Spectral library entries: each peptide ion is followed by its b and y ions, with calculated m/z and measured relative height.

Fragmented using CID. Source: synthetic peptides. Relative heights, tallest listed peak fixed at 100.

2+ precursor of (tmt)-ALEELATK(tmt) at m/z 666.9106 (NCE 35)
<peaks>
1032.61: 51 y7+
957.55: 25 b7+
919.53: 62 y6+
856.50: 62 b6+
790.49: 70 y5+
785.46: 74 b5+
672.38: 42 b4+
661.44: 56 y4+
548.36: 89 y3+
543.33: 100 b3+
516.81: 1 y7++
477.32: 68 y2+
414.29: 43 b2+
376.28: 46 y1+
331.23: 2 y4++
301.21: 49 b1+
</peaks>

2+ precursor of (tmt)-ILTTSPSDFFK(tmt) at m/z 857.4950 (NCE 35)
<peaks>
1371.74: 52 y10+
1338.71: 14 b10+
1258.65: 45 y9+
1191.65: 8 b9+
1157.60: 32 y8+
1056.56: 38 y7+
1044.58: 75 b8+
969.52: 84 y6+
929.55: 3 b7+
872.47: 5 y5+
842.52: 9 b6+
785.44: 7 y4+
745.47: 48 b5+
670.41: 100 y3+
658.43: 27 b4+
557.39: 28 b3+
523.34: 13 y2+
485.27: 1 y6++
456.34: 32 b2+
376.28: 23 y1+
343.25: 33 b1+
</peaks>

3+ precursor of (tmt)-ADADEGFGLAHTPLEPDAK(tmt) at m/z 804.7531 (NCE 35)
<peaks>
1414.68: 3 b12+
1313.63: 3 b11+
1236.68: 3 y9+
1176.57: 30 b10+
1105.54: 11 b9+
1099.62: 15 y8+
1056.53: 2 y18++
1018.99: 2 b18++
999.01: 51 y17++
998.57: 100 y7+
992.45: 9 b8+
983.47: 22 b17++
935.43: 5 b7+
905.98: 11 y15++
901.52: 4 y6+
877.43: 25 b15++
841.46: 5 y14++
812.95: 5 y13++
788.44: 12 y5+
756.37: 3 b13++
739.41: 1 y12++
731.34: 8 b5+
707.84: 82 b12++
659.39: 54 y4+
657.32: 54 b11++
654.36: 3 y10++
618.84: 6 y9++
602.30: 29 b4+
562.34: 1 y3+
550.31: 3 y8++
499.79: 4 y7++
487.27: 2 b3+
447.31: 43 y2+
416.23: 9 b2+
376.28: 5 y1+
301.21: 1 b1+
</peaks>

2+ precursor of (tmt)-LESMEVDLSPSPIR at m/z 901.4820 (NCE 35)
<peaks>
1627.85: 2 b13+
1459.71: 10 y13+
1417.71: 3 b11+
1330.68: 15 b10+
1243.64: 6 y11+
1233.62: 11 b9+
1146.59: 10 b8+
1112.59: 6 y10+
1033.51: 85 b7+
983.55: 11 y9+
918.48: 9 b6+
884.48: 8 y8+
819.41: 21 b5+
769.46: 100 y7+
690.37: 7 b4+
656.37: 9 y6+
569.34: 6 y5+
559.33: 8 b3+
472.29: 14 y4+
385.26: 2 y3+
343.25: 7 b1+
</peaks>

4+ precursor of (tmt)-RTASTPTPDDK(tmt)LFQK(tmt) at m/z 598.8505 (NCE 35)
<peaks>
1271.64: 1 b10+
1009.06: 1 b14++
953.54: 3 y13++
944.54: 9 b7+
918.02: 1 y12++
874.50: 5 y11++
871.50: 3 b12++
823.98: 36 y10++
814.95: 4 b11++
775.45: 11 y9++
764.49: 5 y4+
746.44: 88 b5+
724.93: 62 y8++
676.40: 8 y7++
673.04: 14 b14+++
651.40: 22 y3+
636.33: 32 b10++
630.36: 5 b13+++
618.89: 36 y6++
583.34: 27 y11+++
581.33: 9 b12+++
578.81: 36 b9++
561.38: 100 y5++
558.36: 3 b3+
549.66: 11 y10+++
543.64: 11 b11+++
521.30: 1 b8++
504.33: 22 y2+
487.32: 5 b2+
483.62: 19 y8+++
472.77: 22 b7++
451.27: 16 y7+++
422.25: 4 b6++
412.93: 4 y6+++
386.27: 3 b1+
376.28: 15 y1+
373.72: 12 b5++
326.21: 1 y3++
323.20: 5 b4++
279.68: 1 b3++
244.16: 1 b2++
</peaks>

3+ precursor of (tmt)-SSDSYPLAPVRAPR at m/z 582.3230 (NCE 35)
<peaks>
1050.53: 6 b8+
979.49: 4 b7+
976.61: 2 y9+
879.55: 2 y8+
785.92: 11 b13++
769.36: 44 b5+
766.47: 6 y7+
737.40: 2 b12++
714.88: 8 y13++
701.88: 11 b11++
695.43: 18 y6+
671.37: 4 y12++
613.85: 100 y11++
606.29: 14 b4+
598.38: 2 y5+
570.34: 11 y10++
519.26: 46 b3+
499.31: 2 y4+
488.81: 24 y9++
440.28: 1 y8++
404.23: 2 b2+
383.74: 6 y7++
348.22: 9 y6++
343.21: 3 y3+
317.20: 2 b1+
272.17: 2 y2+
175.12: 2 y1+
</peaks>

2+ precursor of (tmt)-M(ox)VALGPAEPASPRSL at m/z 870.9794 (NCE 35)
<peaks>
1364.75: 12 y14+
1265.68: 25 y13+
1194.65: 25 y12+
1081.56: 62 y11+
1024.54: 38 y10+
1014.55: 38 b8+
814.47: 25 b6+
727.41: 100 y7+
717.42: 12 b5+
660.40: 25 b4+
547.31: 12 b3+
</peaks>

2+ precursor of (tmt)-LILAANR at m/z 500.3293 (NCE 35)
<peaks>
825.54: 66 b6+
711.50: 80 b5+
657.40: 100 y6+
640.46: 100 b4+
569.42: 61 b3+
544.32: 55 y5+
456.34: 98 b2+
431.24: 25 y4+
360.20: 10 y3+
343.25: 90 b1+
289.16: 4 y2+
272.66: 19 y5++
175.12: 30 y1+
</peaks>